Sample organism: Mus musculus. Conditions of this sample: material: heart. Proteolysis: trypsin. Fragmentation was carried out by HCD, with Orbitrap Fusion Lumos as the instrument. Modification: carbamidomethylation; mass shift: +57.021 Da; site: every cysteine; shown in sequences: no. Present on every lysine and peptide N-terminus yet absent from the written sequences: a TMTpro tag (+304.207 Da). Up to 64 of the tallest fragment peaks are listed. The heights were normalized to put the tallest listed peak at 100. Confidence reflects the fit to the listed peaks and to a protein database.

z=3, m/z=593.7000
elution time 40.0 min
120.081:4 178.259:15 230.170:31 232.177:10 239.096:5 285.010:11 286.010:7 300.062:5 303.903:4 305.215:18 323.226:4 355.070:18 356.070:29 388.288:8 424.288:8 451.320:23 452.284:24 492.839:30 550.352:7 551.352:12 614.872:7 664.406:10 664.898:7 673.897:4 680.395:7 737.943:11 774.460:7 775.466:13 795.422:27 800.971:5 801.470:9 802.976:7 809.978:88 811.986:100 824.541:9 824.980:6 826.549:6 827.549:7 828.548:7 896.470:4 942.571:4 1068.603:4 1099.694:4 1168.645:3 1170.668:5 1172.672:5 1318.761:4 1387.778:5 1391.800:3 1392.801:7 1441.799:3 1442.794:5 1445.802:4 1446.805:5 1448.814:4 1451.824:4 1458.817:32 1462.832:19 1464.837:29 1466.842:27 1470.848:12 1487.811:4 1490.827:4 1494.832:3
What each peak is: y1+ (451.320) | y3++ (492.839) | y4+ (1099.694) | y4++ (550.352) | y5++ (614.872) | y6++ (664.406) | b1+ (452.284) | b2+ (551.352) | b3+ (680.395) | b4+ (795.422) | b5+ (896.470) | a1+ (424.288) | immonium F (120.081) | whole tag (305.215)
Suggested sequence: FVEDTKK (confidence 99%)
Mods: only the fixed ones
Calculated monoisotopic mass: 1778.0760 Da
Error: +1.2 ppm
From protein: Carbonyl reductase [NADPH] 1 (Cbr1, P48758)
Precursor neutral mass: 1778.078 Da
Residues the ladder does not order: none